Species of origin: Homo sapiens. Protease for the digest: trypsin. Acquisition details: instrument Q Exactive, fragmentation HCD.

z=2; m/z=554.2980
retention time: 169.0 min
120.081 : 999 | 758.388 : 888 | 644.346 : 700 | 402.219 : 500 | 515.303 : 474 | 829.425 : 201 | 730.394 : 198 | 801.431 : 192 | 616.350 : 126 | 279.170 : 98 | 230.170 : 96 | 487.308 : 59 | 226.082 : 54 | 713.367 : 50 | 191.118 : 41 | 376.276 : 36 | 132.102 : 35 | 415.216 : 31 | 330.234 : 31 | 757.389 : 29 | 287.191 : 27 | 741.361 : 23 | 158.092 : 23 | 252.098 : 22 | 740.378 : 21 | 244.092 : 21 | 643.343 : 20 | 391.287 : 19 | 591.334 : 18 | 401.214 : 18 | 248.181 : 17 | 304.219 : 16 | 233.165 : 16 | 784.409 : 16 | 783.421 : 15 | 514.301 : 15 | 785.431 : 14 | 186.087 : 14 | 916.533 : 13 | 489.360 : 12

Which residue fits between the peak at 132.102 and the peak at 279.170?
Subtraction gives 147.068, which matches the residue mass of phenylalanine (F) (147.068).

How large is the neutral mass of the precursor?
Mass (neutral) 1106.581 Da, computed as (m/z − 1.00728) × 2.

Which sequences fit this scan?
1. (+229.16)-GDLENAFL, probability 0.99

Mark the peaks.
- 120.081: immonium F
- 132.102: y1
- 158.092: internal NA-CO
- 186.087: internal NA
- 226.082: internal EN-H2O
- 230.170: whole tag
- 244.092: internal EN
- 279.170: y2
- 287.191: b1
- 402.219: b2
- 487.308: a3
- 515.303: b3
- 616.350: a4
- 644.346: b4
- 730.394: a5
- 740.378: b5-H2O
- 741.361: b5-NH3
- 758.388: b5
- 801.431: a6
- 829.425: b6

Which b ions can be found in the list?
b1, b2, b3, b4, b5 and b6.

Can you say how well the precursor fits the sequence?
Theoretical m/z = 554.2978, thus error = +0.3 ppm.